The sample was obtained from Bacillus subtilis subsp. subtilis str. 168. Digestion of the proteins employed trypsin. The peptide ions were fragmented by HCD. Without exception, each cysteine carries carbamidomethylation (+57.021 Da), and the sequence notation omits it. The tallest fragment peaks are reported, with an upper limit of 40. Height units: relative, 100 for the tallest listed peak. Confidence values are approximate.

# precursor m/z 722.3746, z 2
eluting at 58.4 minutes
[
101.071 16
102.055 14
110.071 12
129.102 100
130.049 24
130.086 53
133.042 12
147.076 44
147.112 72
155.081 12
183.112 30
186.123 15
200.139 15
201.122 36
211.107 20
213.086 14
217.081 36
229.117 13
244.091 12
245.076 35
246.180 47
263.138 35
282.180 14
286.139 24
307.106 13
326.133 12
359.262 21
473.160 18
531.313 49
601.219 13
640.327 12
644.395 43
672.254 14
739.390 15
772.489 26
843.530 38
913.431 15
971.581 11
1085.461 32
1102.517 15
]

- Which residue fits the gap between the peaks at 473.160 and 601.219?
  The residue mass of glutamine (Q) is 128.059, which matches the gap of 128.059.

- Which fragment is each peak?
  y1 +K (147.11) | y2 +V (246.18) | y3 +I (359.26) | y5 +GD (531.31) | y6 +I (644.40) | y7 +K (772.49) | y8 +A (843.53) | y9 +Q (971.58) | b2 +DE (245.08) | b4 +NN (473.16) | b5 +Q (601.22) | b6 +A (672.25) | b8 +KI (913.43) | y1-H2O (129.10) | y1-NH3 (130.09) | a2 (217.08) | int. AK (200.14) | int. DI-CO (201.12) | int. DI (229.12) | int. EN (244.09) | int. IGD (286.14) | imm(Q) (101.07) | imm(E) (102.06)

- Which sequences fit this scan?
  DENNQAKIGDIVK
Posterior probability: 0.99

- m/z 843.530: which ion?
  The ion observed at m/z 843.530 is y8. It represents the last 8 residues (AKIGDIVK), charge 1+.

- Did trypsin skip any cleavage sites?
  missed=1; after K7.

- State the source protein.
  Small ribosomal subunit protein uS17 (rpsQ, P12874), residues 50 to 62.